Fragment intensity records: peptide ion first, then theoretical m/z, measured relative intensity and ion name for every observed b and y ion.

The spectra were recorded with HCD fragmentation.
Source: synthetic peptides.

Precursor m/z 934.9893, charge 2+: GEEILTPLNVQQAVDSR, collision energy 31
[
[175.1190, 0.6] "y1"
[187.0713, 12.2] "b2"
[262.1510, 13.8] "y2"
[316.1139, 26.6] "b3"
[377.1779, 5.5] "y3"
[429.1980, 15.5] "b4"
[476.2463, 2.0] "y4"
[542.2820, 4.6] "b5"
[547.2834, 4.1] "y5"
[565.3016, 0.3] "y10^2+"
[613.8280, 14.8] "y11^2+"
[643.3297, 7.4] "b6"
[664.3519, 7.4] "y12^2+"
[675.3420, 4.1] "y6"
[803.4006, 8.6] "y7"
[902.4690, 5.5] "y8"
[1016.5120, 9.0] "y9"
[1066.5779, 1.6] "b10"
[1129.5961, 2.9] "y10"
[1226.6488, 100.0] "y11"
[1327.6964, 31.7] "y12"
[1440.7805, 13.3] "y13"
[1553.8646, 0.5] "y14"
]

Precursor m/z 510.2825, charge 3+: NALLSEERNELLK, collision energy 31
[
[147.1128, 26.3] "y1"
[186.0873, 20.6] "b2"
[260.1969, 4.8] "y2"
[299.1714, 15.9] "b3"
[373.2809, 3.3] "y3"
[451.2587, 9.4] "y7^2+"
[515.7800, 7.5] "y8^2+"
[559.2960, 53.3] "y9^2+"
[615.8381, 99.8] "y10^2+"
[672.3801, 100.0] "y11^2+"
[691.8674, 3.8] "b12^2+"
[707.8986, 19.8] "y12^2+"
[757.3727, 9.1] "b7"
[1117.5848, 4.7] "y9"
]

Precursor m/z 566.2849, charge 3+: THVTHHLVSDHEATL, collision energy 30
[
[132.1019, 12.9] "y1"
[233.1496, 46.5] "y2"
[239.1139, 100.0] "b2"
[338.1823, 29.7] "b3"
[357.1775, 72.6] "b6^2+"
[413.7196, 37.6] "b7^2+"
[463.2538, 14.2] "b8^2+"
[561.2829, 17.1] "y10^2+"
[564.2833, 23.9] "b10^2+"
[576.2889, 33.8] "b5"
[629.8124, 6.3] "y11^2+"
[632.8127, 37.6] "b11^2+"
[680.3362, 10.5] "y12^2+"
[697.3340, 32.3] "b12^2+"
[713.3478, 16.0] "b6"
[729.8704, 37.5] "y13^2+"
[732.8525, 31.1] "b13^2+"
[772.3472, 12.3] "y7"
[783.3764, 11.7] "b14^2+"
[871.4156, 28.6] "y8"
[984.4996, 16.6] "y9"
[1121.5586, 9.1] "y10"
[1127.5592, 14.2] "b10"
]

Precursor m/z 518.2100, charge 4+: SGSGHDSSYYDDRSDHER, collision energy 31
[
[145.0608, 18.8] "b2"
[175.1190, 10.3] "y1"
[186.0873, 1.0] "y4^3+"
[213.5902, 2.1] "b5^2+"
[221.1139, 1.6] "y3^2+"
[232.0928, 1.4] "b3"
[267.1317, 1.5] "y6^3+"
[271.1037, 3.3] "b6^2+"
[304.1616, 1.4] "y2"
[305.4740, 3.2] "y7^3+"
[314.6197, 1.6] "b7^2+"
[358.1357, 1.4] "b8^2+"
[398.1708, 15.4] "y9^3+"
[400.1939, 12.0] "y6^2+"
[426.1732, 7.5] "b5"
[441.2205, 19.0] "y3"
[452.5252, 7.6] "y10^3+"
[457.7074, 62.8] "y7^2+"
[481.5359, 1.3] "y11^3+"
[515.2208, 56.5] "y8^2+"
[541.2001, 3.4] "b6"
[556.2474, 1.6] "y4"
[594.5752, 24.1] "y14^3+"
[596.7525, 100.0] "y9^2+"
[613.5823, 18.5] "y15^3+"
[628.2321, 4.8] "b7"
[642.5930, 66.4] "y16^3+"
[661.6002, 91.4] "y17^3+"
[678.2842, 30.4] "y10^2+"
[715.2642, 15.3] "b8"
[721.8002, 14.8] "y11^2+"
[765.3162, 15.8] "y12^2+"
[815.3060, 1.8] "b15^2+"
[822.8297, 22.9] "y13^2+"
[878.3275, 7.2] "b9"
]

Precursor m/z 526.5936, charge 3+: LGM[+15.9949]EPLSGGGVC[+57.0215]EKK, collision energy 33
[
[147.1128, 15.1] "y1"
[171.1128, 16.2] "b2"
[275.2078, 21.8] "y2"
[282.6441, 3.4] "y4^2+"
[318.1482, 19.6] "b3"
[332.1783, 1.8] "y5^2+"
[360.6891, 6.9] "y6^2+"
[389.1998, 13.7] "y7^2+"
[404.2504, 7.5] "y3"
[417.7105, 21.0] "y8^2+"
[447.1908, 30.8] "b4"
[461.2266, 33.0] "y9^2+"
[517.7686, 10.4] "y10^2+"
[544.2436, 31.3] "b5"
[564.2810, 40.2] "y4"
[566.2950, 74.9] "y11^2+"
[630.8163, 10.1] "y12^2+"
[657.3276, 13.1] "b6"
[663.3494, 7.3] "y5"
[704.3340, 7.4] "y13^2+"
[720.3709, 15.1] "y6"
[732.8447, 34.4] "y14^2+"
[744.3597, 1.4] "b7"
[777.3923, 24.0] "y7"
[834.4138, 63.3] "y8"
[915.4241, 3.6] "b10"
[921.4459, 100.0] "y9"
[1034.5299, 15.8] "y10"
[1131.5826, 37.5] "y11"
[1260.6252, 5.2] "y12"
]

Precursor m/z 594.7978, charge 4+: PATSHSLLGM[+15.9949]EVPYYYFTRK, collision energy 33
[
[147.1128, 42.7] "y1"
[169.0972, 18.2] "b2"
[247.6215, 16.7] "b5^2+"
[270.1448, 4.3] "b3"
[276.1686, 4.3] "y4^2+"
[291.1375, 33.7] "b6^2+"
[347.6796, 22.0] "b7^2+"
[357.7003, 3.8] "y5^2+"
[404.2616, 15.2] "y3"
[432.7323, 23.2] "b9^2+"
[494.2358, 6.7] "b5"
[506.2500, 47.9] "b10^2+"
[551.3300, 45.5] "y4"
[569.2900, 59.9] "y8^2+"
[570.7713, 78.8] "b11^2+"
[581.2678, 6.6] "b6"
[620.3055, 16.9] "b12^2+"
[694.3519, 22.6] "b7"
[714.3933, 71.6] "y5"
[807.4359, 28.9] "b8"
[864.4574, 20.8] "b9"
[877.4567, 61.0] "y6"
[1011.4928, 7.2] "b10"
[1040.5200, 26.4] "y7"
[1137.5728, 100.0] "y8"
[1239.6038, 6.8] "b12"
]

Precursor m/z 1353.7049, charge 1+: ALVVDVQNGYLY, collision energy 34
[
[185.1284, 66.9] "b2"
[284.1969, 100.0] "b3"
[295.1652, 7.0] "y2"
[383.2653, 21.7] "b4"
[498.2922, 75.7] "b5"
[597.3607, 13.2] "b6"
[725.4192, 3.9] "b7"
[896.4836, 8.3] "b9"
]

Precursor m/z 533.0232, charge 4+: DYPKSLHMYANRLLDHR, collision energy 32
[
[175.1190, 15.9] "y1"
[279.0975, 8.9] "b2"
[312.1779, 100.0] "y2"
[405.2407, 0.4] "y6^2+"
[421.2138, 11.8] "b7^2+"
[427.2048, 0.9] "y3"
[430.2242, 1.9] "y10^3+"
[462.2621, 0.7] "y7^2+"
[475.9105, 5.8] "y11^3+"
[486.7340, 0.9] "b8^2+"
[492.9066, 0.4] "b12^3+"
[497.7807, 6.0] "y8^2+"
[513.6052, 0.9] "y12^3+"
[540.2889, 1.2] "y4"
[542.6158, 7.5] "y13^3+"
[568.2960, 2.7] "b14^3+"
[579.3123, 20.7] "y9^2+"
[585.3141, 13.5] "y14^3+"
[606.6383, 6.1] "b15^3+"
[617.6650, 67.3] "y15^3+"
[644.8326, 21.1] "y10^2+"
[653.3729, 1.1] "y5"
[704.3614, 2.5] "b6"
[713.3621, 8.9] "y11^2+"
[769.9041, 3.2] "y12^2+"
[813.4201, 17.4] "y13^2+"
[841.4203, 1.9] "b7"
[877.4676, 5.0] "y14^2+"
]

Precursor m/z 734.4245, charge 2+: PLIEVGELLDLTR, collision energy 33
[
[175.1190, 8.1] "y1"
[211.1441, 100.0] "b2"
[276.1666, 3.7] "y2"
[324.2282, 25.0] "b3"
[389.2507, 22.6] "y3"
[453.2708, 43.2] "b4"
[504.2776, 9.4] "y4"
[552.3392, 9.1] "b5"
[609.3607, 1.5] "b6"
[617.3617, 12.4] "y5"
[629.3561, 0.3] "y11^2+"
[730.4457, 16.9] "y6"
[738.4033, 2.4] "b7"
[851.4873, 1.8] "b8"
[859.4883, 11.2] "y7"
[916.5098, 93.4] "y8"
[1015.5782, 51.8] "y9"
[1079.5983, 1.1] "b10"
[1144.6208, 60.4] "y10"
[1257.7048, 48.8] "y11"
[1370.7889, 10.4] "y12"
]

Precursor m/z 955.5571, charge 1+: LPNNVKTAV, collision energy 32
[
[325.1870, 15.0] "b3"
[418.2660, 52.0] "y4"
[439.2299, 89.1] "b4"
[538.2984, 100.0] "b5"
[666.3933, 48.2] "b6"
[767.4410, 37.0] "b7"
[838.4781, 33.0] "b8"
]

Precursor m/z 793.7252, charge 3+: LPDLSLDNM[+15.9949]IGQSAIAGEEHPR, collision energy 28
[
[205.1190, 2.0] "y3^2+"
[211.1441, 13.2] "b2"
[272.1717, 22.9] "y2"
[326.1711, 18.9] "b3"
[362.6723, 8.4] "y6^2+"
[398.1908, 13.4] "y7^2+"
[409.2306, 12.5] "y3"
[439.2551, 7.7] "b4"
[454.7329, 8.5] "y8^2+"
[526.2871, 3.8] "b5"
[533.7675, 4.1] "y10^2+"
[538.2732, 6.8] "y4"
[626.3074, 7.9] "y12^2+"
[667.3158, 3.3] "y5"
[682.8495, 4.0] "y13^2+"
[724.3373, 81.9] "y6"
[754.3981, 4.5] "b7"
[756.3672, 8.6] "y14^2+"
[795.3744, 100.0] "y7"
[813.3887, 3.5] "y15^2+"
[868.4411, 17.7] "b8"
[870.9021, 12.4] "y16^2+"
[908.4584, 54.2] "y8"
[970.9601, 16.1] "y18^2+"
[979.4955, 29.6] "y9"
[1015.4765, 36.1] "b9"
[1027.5022, 3.7] "y19^2+"
[1066.5276, 38.9] "y10"
[1085.0156, 11.0] "y20^2+"
[1128.5605, 17.0] "b10"
[1185.5820, 12.7] "b11"
[1194.5862, 8.7] "y11"
[1251.6077, 24.4] "y12"
[1471.7097, 4.6] "b14"
]

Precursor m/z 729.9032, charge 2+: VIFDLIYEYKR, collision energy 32
[
[175.1190, 20.3] "y1"
[213.1598, 58.3] "b2"
[303.2139, 3.7] "y2"
[360.2282, 2.7] "b3"
[379.6952, 1.4] "y5^2+"
[436.2372, 3.4] "y6^2+"
[466.2773, 12.7] "y3"
[475.2551, 27.8] "b4"
[492.7793, 9.1] "y7^2+"
[550.2928, 8.5] "y8^2+"
[588.3392, 10.8] "b5"
[595.3198, 20.6] "y4"
[623.8270, 26.1] "y9^2+"
[680.3690, 6.7] "y10^2+"
[701.4232, 1.8] "b6"
[758.3832, 100.0] "y5"
[871.4672, 62.1] "y6"
[984.5513, 34.7] "y7"
[993.5292, 0.9] "b8"
[1099.5782, 46.1] "y8"
[1246.6466, 92.3] "y9"
[1359.7307, 3.9] "y10"
]

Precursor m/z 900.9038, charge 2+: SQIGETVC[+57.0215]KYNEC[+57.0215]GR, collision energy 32
[
[175.1190, 3.6] "y1"
[216.0979, 100.0] "b2"
[232.1404, 5.2] "y2"
[329.1819, 11.4] "b3"
[386.2034, 7.7] "b4"
[392.1711, 17.6] "y3"
[515.2460, 7.1] "b5"
[521.2137, 7.7] "y4"
[543.7264, 7.2] "y8^2+"
[593.2606, 4.1] "y9^2+"
[616.2937, 5.8] "b6"
[635.2566, 27.5] "y5"
[643.7844, 15.1] "y10^2+"
[708.3057, 8.4] "y11^2+"
[715.3621, 4.0] "b7"
[736.8165, 45.8] "y12^2+"
[793.3585, 59.6] "y13^2+"
[798.3199, 44.5] "y6"
[857.3878, 6.0] "y14^2+"
[875.3928, 1.7] "b8"
[926.4149, 27.2] "y7"
[1086.4456, 69.9] "y8"
[1166.5510, 4.6] "b10"
[1185.5139, 28.2] "y9"
[1280.5940, 1.6] "b11"
[1286.5616, 37.8] "y10"
[1409.6366, 1.3] "b12"
[1415.6042, 7.8] "y11"
[1472.6257, 39.4] "y12"
[1585.7097, 10.7] "y13"
]